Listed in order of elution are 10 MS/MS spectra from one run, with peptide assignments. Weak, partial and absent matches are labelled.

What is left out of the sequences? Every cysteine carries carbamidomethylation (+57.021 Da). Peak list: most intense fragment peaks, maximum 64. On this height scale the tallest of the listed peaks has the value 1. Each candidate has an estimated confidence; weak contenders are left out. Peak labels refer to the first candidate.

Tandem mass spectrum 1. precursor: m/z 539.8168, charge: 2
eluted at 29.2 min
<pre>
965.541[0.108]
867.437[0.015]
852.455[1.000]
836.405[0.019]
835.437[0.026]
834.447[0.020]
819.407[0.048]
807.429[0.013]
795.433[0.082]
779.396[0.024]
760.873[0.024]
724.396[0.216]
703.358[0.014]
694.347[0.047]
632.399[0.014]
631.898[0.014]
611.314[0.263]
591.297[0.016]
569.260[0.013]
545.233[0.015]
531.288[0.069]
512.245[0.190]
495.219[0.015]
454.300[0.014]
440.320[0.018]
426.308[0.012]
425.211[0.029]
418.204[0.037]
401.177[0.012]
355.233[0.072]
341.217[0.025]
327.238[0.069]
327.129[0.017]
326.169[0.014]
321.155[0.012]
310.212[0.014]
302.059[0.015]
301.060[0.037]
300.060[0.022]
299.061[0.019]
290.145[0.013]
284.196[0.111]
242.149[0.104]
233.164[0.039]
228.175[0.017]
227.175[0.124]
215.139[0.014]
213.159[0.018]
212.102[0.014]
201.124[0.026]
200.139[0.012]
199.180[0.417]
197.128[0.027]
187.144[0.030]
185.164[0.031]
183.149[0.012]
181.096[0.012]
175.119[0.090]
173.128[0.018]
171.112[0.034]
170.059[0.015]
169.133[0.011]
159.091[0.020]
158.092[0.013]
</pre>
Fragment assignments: {"158.092": "y1-NH3", "171.112": "internal LG", "175.119": "y1", "185.164": "internal LV-CO", "199.180": "a2", "213.159": "internal LV", "227.175": "b2", "242.149": "internal LGA", "284.196": "b3", "321.155": "y2-NH3", "327.238": "a4", "341.217": "internal GALV", "355.233": "b4", "425.211": "y3", "495.219": "y4-NH3", "512.245": "y4", "611.314": "y5", "724.396": "y6", "795.433": "y7", "834.447": "y8-H2O", "835.437": "y8-NH3", "852.455": "y8", "965.541": "y9"}
ID: LLGALVSSYR [more likely than not]

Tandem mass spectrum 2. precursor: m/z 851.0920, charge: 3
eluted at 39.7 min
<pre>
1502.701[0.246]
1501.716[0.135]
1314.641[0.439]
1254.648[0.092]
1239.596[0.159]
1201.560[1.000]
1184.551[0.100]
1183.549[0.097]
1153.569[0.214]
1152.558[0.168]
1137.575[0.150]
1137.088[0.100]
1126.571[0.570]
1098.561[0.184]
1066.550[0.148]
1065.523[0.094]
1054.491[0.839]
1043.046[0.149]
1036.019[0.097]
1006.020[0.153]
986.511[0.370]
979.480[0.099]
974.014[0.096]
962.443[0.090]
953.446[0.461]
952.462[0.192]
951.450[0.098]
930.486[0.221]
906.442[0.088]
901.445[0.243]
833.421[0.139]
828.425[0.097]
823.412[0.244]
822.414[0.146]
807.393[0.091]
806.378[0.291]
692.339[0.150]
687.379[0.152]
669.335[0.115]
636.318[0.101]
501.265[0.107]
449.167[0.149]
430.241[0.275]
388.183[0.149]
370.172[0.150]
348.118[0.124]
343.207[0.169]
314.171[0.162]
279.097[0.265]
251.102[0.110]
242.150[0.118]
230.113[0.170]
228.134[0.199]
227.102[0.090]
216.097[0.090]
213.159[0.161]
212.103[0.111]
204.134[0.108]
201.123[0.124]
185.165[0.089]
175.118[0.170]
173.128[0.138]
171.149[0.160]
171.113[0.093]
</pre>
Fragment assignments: {"204.134": "y2", "251.102": "a2", "279.097": "b2", "348.118": "b3-H2O", "449.167": "b4-H2O", "901.445": "y18 2+", "986.511": "y20 2+", "1043.046": "y21 2+", "1126.571": "y12", "1137.088": "y23 2+"}
ID: YDSTLGIFDADVKPVGTDGISVD(-h2o)GK [less likely]; alternatively YDSTLGIFDADVKPVGTD(-h2o)GISVDGK [less likely]; alternatively YDSTLGIFDADVKPVGT(-h2o)DGISVDGK [less likely]
The peaks do not settle the modification site.

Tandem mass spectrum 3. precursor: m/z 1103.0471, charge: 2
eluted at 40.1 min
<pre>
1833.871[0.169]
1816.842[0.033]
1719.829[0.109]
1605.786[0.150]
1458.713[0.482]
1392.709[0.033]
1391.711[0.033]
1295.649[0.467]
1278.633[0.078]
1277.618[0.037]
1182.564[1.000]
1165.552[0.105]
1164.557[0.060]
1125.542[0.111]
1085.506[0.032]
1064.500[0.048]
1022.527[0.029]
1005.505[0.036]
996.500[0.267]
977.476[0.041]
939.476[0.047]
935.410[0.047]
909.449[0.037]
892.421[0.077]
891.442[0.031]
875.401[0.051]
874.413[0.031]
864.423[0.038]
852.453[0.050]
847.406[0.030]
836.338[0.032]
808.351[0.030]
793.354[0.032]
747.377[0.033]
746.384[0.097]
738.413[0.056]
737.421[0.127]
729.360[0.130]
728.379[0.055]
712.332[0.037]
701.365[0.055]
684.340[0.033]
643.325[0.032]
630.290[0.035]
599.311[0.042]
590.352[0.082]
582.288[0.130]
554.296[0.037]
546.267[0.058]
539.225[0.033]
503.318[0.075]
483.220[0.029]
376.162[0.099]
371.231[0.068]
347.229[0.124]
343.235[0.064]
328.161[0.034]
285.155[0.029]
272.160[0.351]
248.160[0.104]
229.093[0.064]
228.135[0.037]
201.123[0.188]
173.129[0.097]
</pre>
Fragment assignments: {"173.129": "a2", "201.123": "b2", "229.093": "internal NN", "248.160": "y2", "272.160": "b3", "285.155": "internal AVN", "328.161": "internal VNN", "343.235": "a4", "347.229": "y3", "371.231": "b4", "376.162": "internal NNF", "503.318": "y5", "539.225": "internal NNFY", "582.288": "b6-NH3", "590.352": "y6", "599.311": "b6", "728.379": "b7-H2O", "729.360": "b7-NH3", "737.421": "y7", "746.384": "b7", "852.453": "y8", "891.442": "b8-H2O", "892.421": "b8-NH3", "909.449": "b8", "939.476": "y9", "996.500": "y10", "1005.505": "b9-NH3", "1022.527": "b9", "1125.542": "y11", "1164.557": "y12-H2O", "1165.552": "y12-NH3", "1182.564": "y12", "1278.633": "y13-NH3", "1295.649": "y13", "1458.713": "y14", "1605.786": "y15", "1719.829": "y16", "1816.842": "y17-NH3", "1833.871": "y17"}
ID: SLAVNNFYIGEGSDFSGVVTK as its M+1 isotope [almost certain]
Share of listed intensity explained: 85%

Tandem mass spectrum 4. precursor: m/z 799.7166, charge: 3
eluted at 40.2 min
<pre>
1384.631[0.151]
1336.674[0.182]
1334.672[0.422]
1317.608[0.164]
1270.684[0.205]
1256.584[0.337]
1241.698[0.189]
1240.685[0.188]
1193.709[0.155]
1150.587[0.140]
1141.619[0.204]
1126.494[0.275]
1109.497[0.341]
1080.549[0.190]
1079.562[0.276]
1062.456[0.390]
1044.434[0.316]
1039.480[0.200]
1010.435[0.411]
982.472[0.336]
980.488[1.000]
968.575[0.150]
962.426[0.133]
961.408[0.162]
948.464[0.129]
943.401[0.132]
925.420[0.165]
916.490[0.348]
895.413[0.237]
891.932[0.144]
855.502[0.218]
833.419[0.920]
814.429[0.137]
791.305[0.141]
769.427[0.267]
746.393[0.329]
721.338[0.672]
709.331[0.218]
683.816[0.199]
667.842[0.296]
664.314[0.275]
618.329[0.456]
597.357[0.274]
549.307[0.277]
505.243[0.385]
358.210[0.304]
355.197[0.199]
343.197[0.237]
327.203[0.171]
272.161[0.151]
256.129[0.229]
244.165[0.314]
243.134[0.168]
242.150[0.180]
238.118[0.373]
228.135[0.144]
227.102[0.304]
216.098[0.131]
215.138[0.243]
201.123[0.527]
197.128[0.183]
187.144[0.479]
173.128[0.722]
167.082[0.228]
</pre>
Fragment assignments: {"173.128": "a2", "187.144": "internal LT-CO", "197.128": "internal LT-H2O", "201.123": "b2", "215.138": "internal LT", "216.098": "internal SQ", "238.118": "internal PSA-H2O", "242.150": "internal QI", "244.165": "y2", "256.129": "internal PSA", "272.161": "b3", "355.197": "internal PSAV", "358.210": "y3", "505.243": "y4", "618.329": "y5", "667.842": "y12 2+", "746.393": "y6", "791.305": "b8", "833.419": "y7", "916.490": "y8-CH4SO", "943.401": "b10-H2O", "961.408": "b10", "980.488": "y8", "1062.456": "b11", "1079.562": "y9", "1150.587": "y10", "1270.684": "y12-CH4SO", "1334.672": "y12"}
ID: SLASDDSDGLTPSAVFSQIM(ox)NPK as its M+1 isotope [almost certain]
Share of listed intensity explained: 53%

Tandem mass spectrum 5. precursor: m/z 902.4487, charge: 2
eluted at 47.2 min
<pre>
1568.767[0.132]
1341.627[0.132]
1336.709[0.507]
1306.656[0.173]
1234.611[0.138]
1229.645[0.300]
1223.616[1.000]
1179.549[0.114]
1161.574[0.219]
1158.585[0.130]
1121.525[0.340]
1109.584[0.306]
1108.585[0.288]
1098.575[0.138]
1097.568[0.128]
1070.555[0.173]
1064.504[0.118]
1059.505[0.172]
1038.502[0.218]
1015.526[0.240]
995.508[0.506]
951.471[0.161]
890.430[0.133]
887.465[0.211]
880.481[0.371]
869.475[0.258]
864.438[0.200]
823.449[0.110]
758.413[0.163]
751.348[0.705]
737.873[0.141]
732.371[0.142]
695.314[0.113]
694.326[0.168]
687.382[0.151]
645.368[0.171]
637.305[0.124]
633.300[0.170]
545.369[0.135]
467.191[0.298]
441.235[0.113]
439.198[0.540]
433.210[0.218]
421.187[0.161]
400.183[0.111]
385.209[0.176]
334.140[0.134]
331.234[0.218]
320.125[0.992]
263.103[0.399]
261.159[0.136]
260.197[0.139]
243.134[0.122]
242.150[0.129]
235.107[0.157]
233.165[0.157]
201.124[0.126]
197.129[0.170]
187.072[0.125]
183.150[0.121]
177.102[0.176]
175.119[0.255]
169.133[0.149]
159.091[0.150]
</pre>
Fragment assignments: {"235.107": "a2", "260.197": "y2", "263.103": "b2", "320.125": "b3", "331.234": "y3", "433.210": "internal DGFI", "439.198": "a4", "467.191": "b4", "545.369": "y5", "695.314": "b6", "823.449": "y7", "880.481": "y8", "995.508": "y9", "1108.585": "y10", "1109.584": "y10 M+1", "1223.616": "y11", "1336.709": "y12"}
ID: FDGFIDLDGYDTIALK as its M+1 isotope [almost certain]
Share of listed intensity explained: 43%

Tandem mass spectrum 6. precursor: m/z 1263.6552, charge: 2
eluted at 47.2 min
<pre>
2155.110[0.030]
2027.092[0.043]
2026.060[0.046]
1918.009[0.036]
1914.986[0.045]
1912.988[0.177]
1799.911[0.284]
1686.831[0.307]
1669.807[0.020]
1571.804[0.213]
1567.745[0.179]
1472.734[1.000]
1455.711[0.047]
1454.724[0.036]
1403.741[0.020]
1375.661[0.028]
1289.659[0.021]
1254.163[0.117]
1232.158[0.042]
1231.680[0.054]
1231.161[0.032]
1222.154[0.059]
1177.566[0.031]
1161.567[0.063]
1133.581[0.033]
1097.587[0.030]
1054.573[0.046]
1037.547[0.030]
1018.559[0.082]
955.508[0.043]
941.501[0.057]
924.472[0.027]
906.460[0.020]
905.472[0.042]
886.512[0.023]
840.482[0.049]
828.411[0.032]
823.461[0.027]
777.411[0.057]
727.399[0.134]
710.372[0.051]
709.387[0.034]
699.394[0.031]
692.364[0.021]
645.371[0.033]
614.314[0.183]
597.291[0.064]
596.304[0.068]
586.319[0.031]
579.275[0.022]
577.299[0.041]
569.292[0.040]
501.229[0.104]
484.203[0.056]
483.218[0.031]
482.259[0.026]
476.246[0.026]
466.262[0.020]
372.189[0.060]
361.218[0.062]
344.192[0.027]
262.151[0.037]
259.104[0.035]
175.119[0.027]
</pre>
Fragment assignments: {"175.119": "y1", "259.104": "b3", "262.151": "y2", "344.192": "a4", "372.189": "b4", "483.218": "b5-H2O", "484.203": "b5-NH3", "501.229": "b5", "586.319": "a6", "596.304": "b6-H2O", "597.291": "b6-NH3", "614.314": "b6", "709.387": "b7-H2O", "710.372": "b7-NH3", "727.399": "b7", "823.461": "b8-NH3", "840.482": "b8", "955.508": "b9", "1037.547": "b10-NH3", "1054.573": "b10"}
ID: GSNIEIILDVPNQDLESLTDPSR as its M+1 isotope [more likely than not]; alternatively GSNIEIILDVPN(deam)QDLESLTDPSR [less likely]
The extra dalton could be deamidation or an isotope peak.

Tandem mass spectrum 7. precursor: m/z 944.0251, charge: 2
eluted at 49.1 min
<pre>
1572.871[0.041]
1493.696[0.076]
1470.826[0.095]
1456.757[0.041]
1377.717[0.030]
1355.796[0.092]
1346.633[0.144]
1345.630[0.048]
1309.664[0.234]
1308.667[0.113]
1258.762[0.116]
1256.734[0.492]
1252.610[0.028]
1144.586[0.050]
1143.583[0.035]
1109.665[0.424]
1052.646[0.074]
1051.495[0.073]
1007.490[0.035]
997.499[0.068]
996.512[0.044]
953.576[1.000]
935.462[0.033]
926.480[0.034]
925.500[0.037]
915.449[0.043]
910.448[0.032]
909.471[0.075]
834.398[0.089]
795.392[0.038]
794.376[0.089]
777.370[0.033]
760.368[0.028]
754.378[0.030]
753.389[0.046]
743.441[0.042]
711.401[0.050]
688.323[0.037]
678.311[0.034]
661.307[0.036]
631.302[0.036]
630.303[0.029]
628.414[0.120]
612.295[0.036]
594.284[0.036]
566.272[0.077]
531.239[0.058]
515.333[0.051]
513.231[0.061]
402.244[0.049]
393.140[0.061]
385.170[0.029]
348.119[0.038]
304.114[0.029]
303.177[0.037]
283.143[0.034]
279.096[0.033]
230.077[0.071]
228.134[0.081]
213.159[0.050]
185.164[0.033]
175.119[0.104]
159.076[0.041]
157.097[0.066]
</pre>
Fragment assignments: {"157.097": "b2", "159.076": "internal AS", "175.119": "y1", "185.164": "internal LV-CO", "213.159": "internal LV", "228.134": "b3", "303.177": "y2", "304.114": "internal STD", "402.244": "y3", "513.231": "b6-H2O", "515.333": "y4", "531.239": "b6", "612.295": "b7-H2O", "628.414": "y5", "630.303": "b7", "631.302": "b7 M+1", "743.441": "y6", "777.370": "b8", "834.398": "b9", "915.449": "b10-H2O", "953.576": "y8", "1052.646": "y9", "1109.665": "y10", "1256.734": "y11", "1355.796": "y12", "1470.826": "y13"}
ID: GVASTDVFGVPIDILVQR as its M+1 isotope [almost certain]
Share of listed intensity explained: 60%

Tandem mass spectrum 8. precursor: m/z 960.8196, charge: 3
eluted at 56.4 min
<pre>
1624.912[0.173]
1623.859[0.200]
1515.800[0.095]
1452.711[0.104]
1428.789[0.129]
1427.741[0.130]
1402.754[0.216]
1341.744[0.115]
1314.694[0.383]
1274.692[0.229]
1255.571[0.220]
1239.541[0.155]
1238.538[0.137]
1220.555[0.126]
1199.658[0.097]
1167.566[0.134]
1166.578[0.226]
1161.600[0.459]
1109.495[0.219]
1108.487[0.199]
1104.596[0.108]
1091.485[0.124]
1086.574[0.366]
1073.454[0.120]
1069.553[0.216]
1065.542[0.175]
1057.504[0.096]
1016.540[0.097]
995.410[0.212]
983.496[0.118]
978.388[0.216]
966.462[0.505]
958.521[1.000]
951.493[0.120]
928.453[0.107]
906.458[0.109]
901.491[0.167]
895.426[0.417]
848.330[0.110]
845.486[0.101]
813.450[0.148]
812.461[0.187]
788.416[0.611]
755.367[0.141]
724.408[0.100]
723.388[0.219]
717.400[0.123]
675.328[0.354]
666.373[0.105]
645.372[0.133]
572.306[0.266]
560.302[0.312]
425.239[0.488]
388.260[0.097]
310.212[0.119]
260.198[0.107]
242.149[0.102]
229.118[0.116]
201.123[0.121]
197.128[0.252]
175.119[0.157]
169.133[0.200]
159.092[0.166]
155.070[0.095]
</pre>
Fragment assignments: {"260.198": "y2", "310.212": "internal PVI", "388.260": "y3", "425.239": "internal PVID", "560.302": "y5", "675.328": "y6", "788.416": "y7", "812.461": "y15 2+", "848.330": "b8", "901.491": "y8", "958.521": "y9", "978.388": "b9-NH3", "995.410": "b9", "1069.553": "y10-NH3", "1086.574": "y10", "1091.485": "b10-NH3", "1108.487": "b10", "1109.495": "b10 M+1", "1199.658": "y11", "1238.538": "b11-NH3", "1239.541": "b11-NH3 M+1", "1255.571": "b11", "1314.694": "y12"}
ID: NSNSSTEQFIFPVIDLQGIIDGDQIK as its M+2 isotope [almost certain]
Share of listed intensity explained: 47% | Protein match: 1-aminocyclopropane-1-carboxylate oxidase homolog 1-like (LOC104219587, A0A1U7VKR8)

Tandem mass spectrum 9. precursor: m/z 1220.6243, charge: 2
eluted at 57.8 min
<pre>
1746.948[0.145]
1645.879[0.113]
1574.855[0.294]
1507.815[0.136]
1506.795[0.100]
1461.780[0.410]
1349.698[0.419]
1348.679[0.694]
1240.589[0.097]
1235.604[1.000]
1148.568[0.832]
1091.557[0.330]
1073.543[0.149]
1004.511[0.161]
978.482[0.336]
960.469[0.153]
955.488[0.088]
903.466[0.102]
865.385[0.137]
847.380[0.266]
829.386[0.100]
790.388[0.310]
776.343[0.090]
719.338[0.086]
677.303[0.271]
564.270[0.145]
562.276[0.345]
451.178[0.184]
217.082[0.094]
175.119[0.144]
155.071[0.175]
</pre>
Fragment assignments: {"175.119": "y1", "217.082": "b2", "451.178": "b4", "562.276": "y4", "564.270": "b5", "677.303": "y5", "776.343": "b7-H2O", "790.388": "y6", "847.380": "b8-H2O", "865.385": "b8", "903.466": "y7", "960.469": "b9-H2O", "978.482": "b9", "1004.511": "y8", "1073.543": "b10-H2O", "1091.557": "b10", "1148.568": "y10", "1235.604": "y11", "1348.679": "b13", "1461.780": "y13", "1574.855": "y14", "1645.879": "y15", "1746.948": "y16"}
ID: DTYALETAILLSGSTILDQCVR as its M+1 isotope [almost certain]
Share of listed intensity explained: 85% | Protein match: Binding partner of ACD11 1 isoform X1 (LOC107759357, A0A1S3WYH8)

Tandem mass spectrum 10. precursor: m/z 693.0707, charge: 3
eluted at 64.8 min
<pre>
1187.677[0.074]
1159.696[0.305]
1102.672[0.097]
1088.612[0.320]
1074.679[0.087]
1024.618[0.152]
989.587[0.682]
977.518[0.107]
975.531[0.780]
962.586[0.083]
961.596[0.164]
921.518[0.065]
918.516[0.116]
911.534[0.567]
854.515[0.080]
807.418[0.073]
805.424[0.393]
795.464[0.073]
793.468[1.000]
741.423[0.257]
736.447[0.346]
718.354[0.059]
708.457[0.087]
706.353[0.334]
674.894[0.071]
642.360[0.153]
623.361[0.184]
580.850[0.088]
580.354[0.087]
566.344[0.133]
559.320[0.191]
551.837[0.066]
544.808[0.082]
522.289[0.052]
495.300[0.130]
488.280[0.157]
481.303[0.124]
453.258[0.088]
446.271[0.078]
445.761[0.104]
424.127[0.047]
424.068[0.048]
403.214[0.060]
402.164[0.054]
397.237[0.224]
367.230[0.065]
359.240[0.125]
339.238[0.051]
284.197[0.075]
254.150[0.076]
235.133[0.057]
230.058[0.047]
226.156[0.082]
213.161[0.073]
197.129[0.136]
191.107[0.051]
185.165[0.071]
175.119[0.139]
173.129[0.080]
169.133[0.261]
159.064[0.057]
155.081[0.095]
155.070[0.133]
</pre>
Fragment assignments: {"175.119": "y1", "445.761": "b8 2+", "488.280": "y8 2+", "495.300": "b9 2+", "544.808": "y9 2+", "551.837": "b10 2+", "975.531": "y8", "989.587": "b9", "1074.679": "a10", "1088.612": "y9", "1102.672": "b10", "1187.677": "y10"}
ID: VKLNLHQGVLFIAQNQVR [about even]

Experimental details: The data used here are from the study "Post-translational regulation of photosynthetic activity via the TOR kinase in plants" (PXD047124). The sample was obtained from Nicotiana benthamiana. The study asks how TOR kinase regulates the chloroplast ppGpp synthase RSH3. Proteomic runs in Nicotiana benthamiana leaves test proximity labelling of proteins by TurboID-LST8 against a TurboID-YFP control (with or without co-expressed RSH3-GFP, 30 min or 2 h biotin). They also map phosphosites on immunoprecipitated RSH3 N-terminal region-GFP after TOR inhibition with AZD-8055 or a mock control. Agroinfiltrated leaves; biotin-labelled proteins enriched on streptavidin beads, or GFP-fusions immunoprecipitated with anti-GFP nanobody beads; on-bead or S-trap trypsin digestion; C18 nanoLC, Q Exactive Plus positive mode, top-10 DDA. Recorded for this sample: material: leaf; treatment: biotin labelling; extract: streptavidin enrichment of biotinylated proteins. Proteins were cut into peptides with trypsin. The fragmentation method was HCD.